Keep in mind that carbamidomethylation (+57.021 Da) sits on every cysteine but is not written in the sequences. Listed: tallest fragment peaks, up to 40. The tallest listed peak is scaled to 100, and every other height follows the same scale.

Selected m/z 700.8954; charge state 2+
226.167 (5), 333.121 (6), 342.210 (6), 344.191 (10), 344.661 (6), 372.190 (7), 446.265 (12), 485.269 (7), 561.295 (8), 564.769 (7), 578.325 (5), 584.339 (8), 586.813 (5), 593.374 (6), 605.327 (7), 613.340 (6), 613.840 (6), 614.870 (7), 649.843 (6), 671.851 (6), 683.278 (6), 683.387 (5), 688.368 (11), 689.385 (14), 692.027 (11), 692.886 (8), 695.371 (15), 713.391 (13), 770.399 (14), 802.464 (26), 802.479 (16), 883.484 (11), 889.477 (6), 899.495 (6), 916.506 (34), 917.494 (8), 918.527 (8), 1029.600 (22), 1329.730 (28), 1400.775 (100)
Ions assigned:
344.191: a4
372.190: b4
446.265: y4
485.269: b5
561.295: y5
613.340: y11-NH3^2+
613.840: y11-NH3^2+ isotope
689.385: y6
695.371: b7-NH3
802.464: y7
899.495: y8-NH3
916.506: y8
1029.600: y9
1329.730: y12
1400.775: p
Rank 1: ASNVINIKDEGLK [very high]
Chemical formula: C60H105N17O21; Error: +6.5 ppm; Matched intensity: 60%; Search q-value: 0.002; Peptide ends: one end was not made by the enzyme

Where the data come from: The sample was obtained from Chryseobacterium nematophagum. Digestion of the proteins employed trypsin. Instrument of acquisition: timsTOF HT.